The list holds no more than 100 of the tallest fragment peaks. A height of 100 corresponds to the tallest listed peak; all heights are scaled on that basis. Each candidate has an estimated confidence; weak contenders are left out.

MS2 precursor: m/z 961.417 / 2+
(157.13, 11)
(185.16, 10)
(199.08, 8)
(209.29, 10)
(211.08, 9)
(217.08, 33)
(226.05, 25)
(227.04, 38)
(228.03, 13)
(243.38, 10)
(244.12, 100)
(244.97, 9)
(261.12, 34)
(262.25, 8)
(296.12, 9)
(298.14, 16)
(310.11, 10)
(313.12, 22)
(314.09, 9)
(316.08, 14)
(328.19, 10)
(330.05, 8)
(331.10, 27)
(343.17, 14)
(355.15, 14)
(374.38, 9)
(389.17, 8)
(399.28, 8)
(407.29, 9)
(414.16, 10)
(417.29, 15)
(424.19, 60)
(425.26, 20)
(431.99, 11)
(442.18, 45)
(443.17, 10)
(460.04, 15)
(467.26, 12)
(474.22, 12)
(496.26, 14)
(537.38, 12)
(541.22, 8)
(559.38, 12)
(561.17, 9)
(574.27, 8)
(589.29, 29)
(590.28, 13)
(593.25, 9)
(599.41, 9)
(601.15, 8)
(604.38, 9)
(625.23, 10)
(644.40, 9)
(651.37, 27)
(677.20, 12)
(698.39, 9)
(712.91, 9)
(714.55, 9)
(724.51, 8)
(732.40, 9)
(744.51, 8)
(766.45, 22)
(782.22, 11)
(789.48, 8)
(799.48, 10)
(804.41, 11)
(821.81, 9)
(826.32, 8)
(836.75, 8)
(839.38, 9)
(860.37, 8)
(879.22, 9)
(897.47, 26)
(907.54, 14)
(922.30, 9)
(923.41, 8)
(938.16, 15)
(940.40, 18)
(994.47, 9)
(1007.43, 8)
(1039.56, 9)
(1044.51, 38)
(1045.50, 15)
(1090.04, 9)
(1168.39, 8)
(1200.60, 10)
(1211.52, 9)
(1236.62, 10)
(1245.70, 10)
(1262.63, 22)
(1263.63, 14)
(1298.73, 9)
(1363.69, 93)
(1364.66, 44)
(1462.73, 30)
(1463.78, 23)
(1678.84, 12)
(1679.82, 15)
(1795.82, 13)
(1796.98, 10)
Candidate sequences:
1) DQSEVTW(+31.99)FMDNIYNK (90%)
Modified residues: dioxidation on W7
Chemical formula: C84H120N20O30S
Explained intensity: 50%
Bond coverage: 12 of 14
Taxon: Ruminiclostridium cellulolyticum
Precursor neutral mass: 1920.819 Da
Order not fixed by the main ion series: D1-Q2, N14-K15
Ion assignments:
226.05 b2-H2O
227.04 b2-NH3
244.12 b2
261.12 y2
313.12 b3-H2O
331.10 b3
424.19 y3
425.26 y3 13C
442.18 b4-H2O
537.38 y4
541.22 b5-H2O
559.38 b5
651.37 y5
766.45 y6
860.37 b7-H2O
897.47 y7
1007.43 b8-H2O
1044.51 y8
1045.50 y8 13C
1262.63 y9
1263.63 y9 13C
1363.69 y10
1364.66 y10 13C
1462.73 y11
1463.78 y11 13C
1678.84 y13
1679.82 y13 13C

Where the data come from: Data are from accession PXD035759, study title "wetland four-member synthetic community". Sample conditions: organism: Ruminiclostridium cellulolyticum + Desulfovibrio vulgaris + Methanospirillum hungatei + Methanosaeta concilii; strain: H10 + Hildenborough + JF-1 + GP6; material: cells (quad-culture cell pellet); medium: modified VM medium with 10 g/L cellulose. Proteolysis was carried out with trypsin. Mass spectrometer: LTQ Orbitrap Elite. Fragmentation method: HCD. Fragment m/z values are accurate only to about 0.5.